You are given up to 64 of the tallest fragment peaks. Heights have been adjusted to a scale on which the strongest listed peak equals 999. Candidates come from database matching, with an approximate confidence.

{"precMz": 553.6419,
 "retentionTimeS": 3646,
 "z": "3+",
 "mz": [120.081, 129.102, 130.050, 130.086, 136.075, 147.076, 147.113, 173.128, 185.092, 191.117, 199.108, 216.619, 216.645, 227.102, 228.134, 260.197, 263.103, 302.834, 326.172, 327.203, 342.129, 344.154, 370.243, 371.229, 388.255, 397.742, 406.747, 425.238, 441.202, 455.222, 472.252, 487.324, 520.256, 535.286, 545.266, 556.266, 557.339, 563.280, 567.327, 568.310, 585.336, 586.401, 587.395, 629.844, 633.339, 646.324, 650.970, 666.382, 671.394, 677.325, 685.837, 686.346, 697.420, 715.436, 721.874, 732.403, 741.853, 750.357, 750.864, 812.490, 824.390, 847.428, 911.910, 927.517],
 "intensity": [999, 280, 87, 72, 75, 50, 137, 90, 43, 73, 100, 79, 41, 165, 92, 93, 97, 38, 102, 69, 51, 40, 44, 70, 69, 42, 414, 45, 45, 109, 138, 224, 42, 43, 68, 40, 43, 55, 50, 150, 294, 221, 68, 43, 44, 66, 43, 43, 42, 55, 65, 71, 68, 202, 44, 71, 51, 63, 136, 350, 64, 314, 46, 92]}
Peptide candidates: {"KTQNLFDPEVVQIK": "99%"}
Mods: none | Calculated mass: 1657.9039 Da | Matched intensity: 73% | Taxon: Mus musculus | Precursor neutral mass: 1657.904 Da | Residues the ladder does not order: K1-N4, E9-V10
Marked peaks:
- 120.081: imm F
- 129.102: y1-H2O
- 130.086: y1-NH3
- 147.113: y1
- 199.108: internal-PE-CO
- 227.102: internal-PE
- 228.134: internal-NL
- 260.197: y2
- 263.103: internal-FD
- 326.172: internal-PEV
- 327.203: internal-VVQ
- 342.129: internal-DPE
- 344.154: internal-TQN
- 370.243: y3-H2O
- 371.229: y3-NH3
- 388.255: y3
- 397.742: y7-H2O++
- 406.747: y7++
- 425.238: internal-PEVV
- 441.202: internal-DPEV
- 455.222: b4-NH3
- 472.252: b4
- 487.324: y4
- 557.339: a5
- 567.327: b5-H2O
- 568.310: b5-NH3
- 585.336: b5
- 666.382: internal-PEVVQI
- 697.420: y6-H2O
- 715.436: y6
- 732.403: b6
- 812.490: y7
- 847.428: b7
- 927.517: y8

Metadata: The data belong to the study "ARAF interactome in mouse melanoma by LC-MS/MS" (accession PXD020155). Sample organism: Mus musculus. The sample: strain: NRAS-mutated mouse melanoma cells; material: cultured melanoma cells; medium: HAM F-12 with 10% fetal bovine serum; extract: anti-ARAF immunoprecipitation, on-bead tryptic digest. The protein sample was treated with trypsin for digestion. Run on Q Exactive HF-X, fragmented with HCD.